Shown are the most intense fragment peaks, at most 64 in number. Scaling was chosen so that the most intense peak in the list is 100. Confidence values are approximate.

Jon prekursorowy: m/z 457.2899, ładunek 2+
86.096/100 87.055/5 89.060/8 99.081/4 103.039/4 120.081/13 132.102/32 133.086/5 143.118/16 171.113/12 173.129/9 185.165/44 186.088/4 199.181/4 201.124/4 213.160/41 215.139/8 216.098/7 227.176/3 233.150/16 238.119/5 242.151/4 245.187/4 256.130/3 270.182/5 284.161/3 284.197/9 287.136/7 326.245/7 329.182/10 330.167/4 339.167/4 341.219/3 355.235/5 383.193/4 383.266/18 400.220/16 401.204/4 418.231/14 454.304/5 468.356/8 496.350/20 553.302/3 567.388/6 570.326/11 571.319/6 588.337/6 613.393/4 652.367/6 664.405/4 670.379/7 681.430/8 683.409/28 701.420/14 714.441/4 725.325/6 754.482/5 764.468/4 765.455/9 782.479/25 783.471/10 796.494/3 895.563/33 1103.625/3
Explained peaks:
86.096 immonium L/I
185.165 a2
213.160 b2
132.102 y1
683.409 y7-H2O
782.479 b8
496.350 b5
383.266 b4
143.118 int. IG-CO
233.150 y2
400.220 y4-H2O
701.420 y7
418.231 y4
171.113 int. IG
570.326 y6-H2O
329.182 y3-H2O
284.197 int. LIG
765.455 b8-NH3
215.139 y2-H2O
681.430 b7
468.356 a5
216.098 int. NT
326.245 b3
287.136 int. ANT
567.388 b6
588.337 y6
754.482 a8
355.235 int. IGIA
87.055 immonium N
186.088 int. AN
199.181 int. LI-CO
401.204 y4-NH3
242.151 int. GIA
764.468 b8-H2O
664.405 b7-NH3
330.167 y3-NH3
227.176 int. LI
796.494 y8-H2O
Peptide call: VLIGIANTL
Estimated confidence: 0.99
Modified residues: none | Elemental formula: C42H76N10O12 | Mass error: +0.9 ppm | Explained intensity: 77% | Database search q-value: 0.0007 | Protein match: Cell division control protein 6 homolog (CDC6, Q99741) | Order not shown by the fragments: V1-L2

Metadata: The sample is from Homo sapiens. Recorded for this sample: run type: fraction series; strain: SK-N-MC expressing HLA-A*02:01; material: cells; health: Ewing sarcoma; treatment: untreated; extract: HLA class I peptides (bb7.2 immunoprecipitation); fraction: 8. The samples were not digested with a protease. The experiment used Orbitrap Fusion as its mass spectrometer.